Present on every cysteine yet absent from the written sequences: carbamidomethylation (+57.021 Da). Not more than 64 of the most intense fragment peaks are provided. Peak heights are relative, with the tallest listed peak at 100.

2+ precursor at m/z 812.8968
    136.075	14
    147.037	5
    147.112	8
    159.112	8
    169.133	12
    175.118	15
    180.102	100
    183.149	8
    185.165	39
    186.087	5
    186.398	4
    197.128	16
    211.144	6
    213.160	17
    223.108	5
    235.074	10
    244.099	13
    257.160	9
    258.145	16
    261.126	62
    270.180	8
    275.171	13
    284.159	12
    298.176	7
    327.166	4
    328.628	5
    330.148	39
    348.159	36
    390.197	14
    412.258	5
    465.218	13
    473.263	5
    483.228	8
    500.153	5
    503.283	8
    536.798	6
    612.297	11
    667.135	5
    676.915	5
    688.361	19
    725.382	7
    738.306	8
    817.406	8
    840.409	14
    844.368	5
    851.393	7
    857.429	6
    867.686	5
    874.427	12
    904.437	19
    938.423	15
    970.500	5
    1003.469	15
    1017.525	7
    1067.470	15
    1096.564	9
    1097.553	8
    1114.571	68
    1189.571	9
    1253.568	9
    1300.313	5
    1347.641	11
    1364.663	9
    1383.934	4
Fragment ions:
  147.112 y1 +K
  275.171 y2 +Q
  390.197 y3 +D
  503.283 y4 +L
  688.361 y6 +GQ
  817.406 y7 +E
  904.437 y8 +S
  1017.525 y9 +L
  1114.571 y10 +P
  1364.663 y12 +SY
  261.126 b2 +LM[+15.9949]
  348.159 b3 +S
  257.160 y2-H2O
  258.145 y2-NH3
  1096.564 y10-H2O
  1097.553 y10-NH3
  1347.641 y12-NH3
  197.128 b2-CH4SO
  284.159 b3-CH4SO
  330.148 b3-H2O
  183.149 internal PL-CO
  186.087 internal GQ
  211.144 internal PL
  235.074 internal M[+15.9949]S
  298.176 internal PLS
  612.297 internal PLSEGQ
  136.075 immonium Y
Sequence: LM[+15.9949]SYPLSEGQLDQK
Confidence in the match: 99%
Precursor mass error: -1.5 ppm
Intensity explained: 51%
Cleavages seen: 11 of 13
Protein match: Liver carboxylesterase 1 (CES1, P23141)
Residues: 363-376
Measured neutral mass: 1623.779 Da
Order taken from the database: L1-M2, G9-Q10

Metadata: The sample under study is from Homo sapiens. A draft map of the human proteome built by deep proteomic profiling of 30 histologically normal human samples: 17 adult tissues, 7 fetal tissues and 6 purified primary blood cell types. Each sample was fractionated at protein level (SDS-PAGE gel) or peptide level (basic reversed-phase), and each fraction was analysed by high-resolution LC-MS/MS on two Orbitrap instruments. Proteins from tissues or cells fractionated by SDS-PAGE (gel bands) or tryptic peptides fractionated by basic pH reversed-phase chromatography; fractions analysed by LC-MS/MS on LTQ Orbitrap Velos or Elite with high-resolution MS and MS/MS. Sample details: clinical group: histologically normal; time: adult; material: liver; extract: basic reversed-phase peptide fractionation; method: basic reversed-phase fractionation, LTQ Orbitrap Elite; fraction: 23. Fragmentation technique: HCD.